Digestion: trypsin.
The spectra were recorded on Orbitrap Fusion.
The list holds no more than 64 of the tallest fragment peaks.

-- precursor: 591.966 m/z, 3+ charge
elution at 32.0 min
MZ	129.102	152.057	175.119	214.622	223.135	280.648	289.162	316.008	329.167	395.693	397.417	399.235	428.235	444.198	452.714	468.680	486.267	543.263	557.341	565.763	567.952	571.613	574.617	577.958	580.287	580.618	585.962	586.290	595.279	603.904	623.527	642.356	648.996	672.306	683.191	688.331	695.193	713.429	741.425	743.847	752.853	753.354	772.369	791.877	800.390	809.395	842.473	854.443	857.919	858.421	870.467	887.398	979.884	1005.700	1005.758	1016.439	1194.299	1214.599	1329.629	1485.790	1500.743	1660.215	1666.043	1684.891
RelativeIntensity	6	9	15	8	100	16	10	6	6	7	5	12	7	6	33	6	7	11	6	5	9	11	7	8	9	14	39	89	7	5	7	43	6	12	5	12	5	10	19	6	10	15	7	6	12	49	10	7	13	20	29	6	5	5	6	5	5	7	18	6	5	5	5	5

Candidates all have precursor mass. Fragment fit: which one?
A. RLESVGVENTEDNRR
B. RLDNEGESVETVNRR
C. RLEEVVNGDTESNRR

Option A. Matched b and y ions: 17 for A, 6 for B and 8 for C.

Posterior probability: 99%
Fragment assignments: [(175.119, "y1"), (223.135, "y3^2+"), (280.648, "y4^2+"), (395.693, "y6^2+"), (452.714, "y7^2+"), (595.279, "y10^2+"), (688.331, "y12^2+"), (752.853, "y13^2+"), (809.395, "y14^2+"), (399.235, "b3"), (486.267, "b4"), (642.356, "b6"), (741.425, "b7"), (870.467, "b8"), (1214.599, "b11"), (1329.629, "b12"), (800.390, "b14^2+"), (428.235, "y3-NH3"), (214.622, "y3-NH3^2+"), (543.263, "y4-NH3"), (672.306, "y5-NH3"), (772.369, "y6-H2O"), (887.398, "y7-NH3"), (444.198, "y7-NH3^2+"), (1016.439, "y8-NH3"), (743.847, "y13-H2O^2+"), (791.877, "b14-NH3^2+"), (713.429, "a7"), (842.473, "a8"), (585.962, "p-H2O^3+"), (586.290, "p-NH3^3+"), (753.354, "y13^2+ iso1")]